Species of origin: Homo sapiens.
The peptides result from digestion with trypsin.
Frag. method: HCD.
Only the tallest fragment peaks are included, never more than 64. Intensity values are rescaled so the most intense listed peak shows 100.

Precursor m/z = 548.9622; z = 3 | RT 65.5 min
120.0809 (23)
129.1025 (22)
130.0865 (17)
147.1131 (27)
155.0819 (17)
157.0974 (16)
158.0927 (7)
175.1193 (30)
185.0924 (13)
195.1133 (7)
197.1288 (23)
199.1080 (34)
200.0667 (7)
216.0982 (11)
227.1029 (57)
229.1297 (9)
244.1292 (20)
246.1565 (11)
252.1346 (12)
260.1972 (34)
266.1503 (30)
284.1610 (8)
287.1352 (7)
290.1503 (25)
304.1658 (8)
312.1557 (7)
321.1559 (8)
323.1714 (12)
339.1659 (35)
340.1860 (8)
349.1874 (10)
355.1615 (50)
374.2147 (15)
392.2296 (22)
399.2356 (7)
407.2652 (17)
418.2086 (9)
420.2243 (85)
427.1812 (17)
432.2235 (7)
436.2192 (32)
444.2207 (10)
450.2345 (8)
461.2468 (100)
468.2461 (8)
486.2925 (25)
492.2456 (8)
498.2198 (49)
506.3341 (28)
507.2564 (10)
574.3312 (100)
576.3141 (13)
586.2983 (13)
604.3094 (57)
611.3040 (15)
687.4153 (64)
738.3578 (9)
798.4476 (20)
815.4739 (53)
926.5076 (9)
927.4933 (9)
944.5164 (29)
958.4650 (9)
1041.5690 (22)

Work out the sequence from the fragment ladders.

The neutral mass of the precursor (m/z 548.9622, 3+) is 1643.865 Da.

y series | from C-terminus | start H2O + H+ (19.018):
y1 175.1193: +156.1015 = R
y2 246.1565: +71.0372 = A
y3 374.2147: +128.0582 = Q
y4 461.2468: +87.0321 = S
y5 574.3312: +113.0844 = L/I
y6 687.4153: +113.0841 = L/I
y7 815.4739: +128.0586 = Q
y8 944.5164: +129.0425 = E
y9 1041.5690: +97.0526 = P
MH+ - last y ion: 603.30 = a gap (residues unknown)

b series, read from the N-terminus, starting from a proton (1.007):
b2 185.0924: +184.0851 = a gap consistent with P + S
b4 339.1659: +154.0735 = a gap consistent with G + P
b5 436.2192: +97.0533 = P
b7 604.3094: +168.0902 = a gap consistent with A + P
b? 958.4650: +354.1556 = a gap (residues unknown)

These singly charged ions give only part of the sequence: [gap 184.0851][gap 154.0735]P[gap 168.0902]PEQLLSQAR. Each L may be isoleucine.

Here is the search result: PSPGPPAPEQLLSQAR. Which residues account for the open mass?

184.0851 Da is PS, whose residues add up to 184.085.
154.0735 Da is PG, whose residues add up to 154.074.
168.0902 Da is PA, whose residues add up to 168.090.
Calculated mass 1643.863 Da; observed 1643.865 Da.

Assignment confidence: confident
Annotation: 175.12 = y1, 246.16 = y2, 374.21 = y3, 461.25 = y4, 574.33 = y5, 687.42 = y6, 815.47 = y7, 944.52 = y8, 1041.57 = y9, 185.09 = b2, 339.17 = b4, 436.22 = b5, 604.31 = b7, 958.47 = b10, 158.09 = y1-NH3, 229.13 = y2-NH3, 444.22 = y4-NH3, 798.45 = y7-NH3, 399.24 = y7-H2O++, 926.51 = y8-H2O, 927.49 = y8-NH3, 321.16 = b4-H2O, 418.21 = b5-H2O, 586.30 = b7-H2O, 157.10 = a2, 576.31 = a7, 155.08 = internal PG, 195.11 = internal PP, 199.11 = internal PE-CO, 216.10 = internal SQ, 227.10 = internal PE, 252.13 = internal PGP, 266.15 = internal PPA, 287.14 = internal SQA, 323.17 = internal GPPA, 349.19 = internal PGPP, 355.16 = internal PEQ, 420.22 = internal PGPPA, 468.25 = internal PEQL, 492.25 = internal PPAPE